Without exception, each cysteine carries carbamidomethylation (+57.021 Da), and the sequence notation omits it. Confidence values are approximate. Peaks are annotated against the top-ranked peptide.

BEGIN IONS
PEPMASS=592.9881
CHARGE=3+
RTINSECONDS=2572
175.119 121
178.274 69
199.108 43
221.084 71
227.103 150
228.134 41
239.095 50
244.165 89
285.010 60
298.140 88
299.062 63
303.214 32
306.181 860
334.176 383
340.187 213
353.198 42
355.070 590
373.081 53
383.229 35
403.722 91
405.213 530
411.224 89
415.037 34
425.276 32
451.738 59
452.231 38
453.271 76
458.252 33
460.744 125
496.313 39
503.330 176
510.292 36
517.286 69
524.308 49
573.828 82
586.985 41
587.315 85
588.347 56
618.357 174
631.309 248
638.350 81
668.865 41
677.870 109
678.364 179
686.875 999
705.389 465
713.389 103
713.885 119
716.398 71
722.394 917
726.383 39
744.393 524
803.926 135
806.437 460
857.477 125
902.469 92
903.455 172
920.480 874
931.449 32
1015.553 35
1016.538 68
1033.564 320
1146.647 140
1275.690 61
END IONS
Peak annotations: 175.119 y1; 303.214 y2; 503.330 y4; 618.357 y5; 705.389 y6; 353.198 y6++; 806.437 y7; 403.722 y7++; 920.480 y8; 460.744 y8++; 1033.564 y9; 517.286 y9++; 1146.647 y10; 573.828 y10++; 1275.690 y11; 638.350 y11++; 686.875 y12++; 458.252 y12+++; 722.394 y13++; 803.926 y14++; 334.176 b2; 405.213 b3; 631.309 b5; 744.393 b6; 857.477 b7; 902.469 y8-H2O; 903.455 y8-NH3; 451.738 y8-H2O++; 452.231 y8-NH3++; 1015.553 y9-H2O; 1016.538 y9-NH3; 677.870 y12-H2O++; 678.364 y12-NH3++; 713.389 y13-H2O++; 713.885 y13-NH3++; 726.383 b6-H2O; 306.181 a2; 716.398 a6; 586.985 precursor-H2O+++; 587.315 precursor-NH3+++; 199.108 internal PE-CO; 227.103 internal PE; 228.134 internal LN; 298.140 internal APE; 340.187 internal PEL; 411.224 internal APEL; 453.271 internal PELL
Likeliest peptide: K[+42.0106]YAPELLNTSDSLKR
P(correct): 0.85
Also possible: [+42.0106]-KYAPELLNTSDSLKR, 0.05
Bonds covered: 13 of 14
Organism: Saccharomyces cerevisiae
Order not shown by the fragments: S12-L13

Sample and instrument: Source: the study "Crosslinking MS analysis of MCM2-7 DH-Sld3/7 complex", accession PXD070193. Sample origin: Saccharomyces cerevisiae. The protein sample was treated with trypsin for digestion. MS instrument: Orbitrap Fusion Lumos.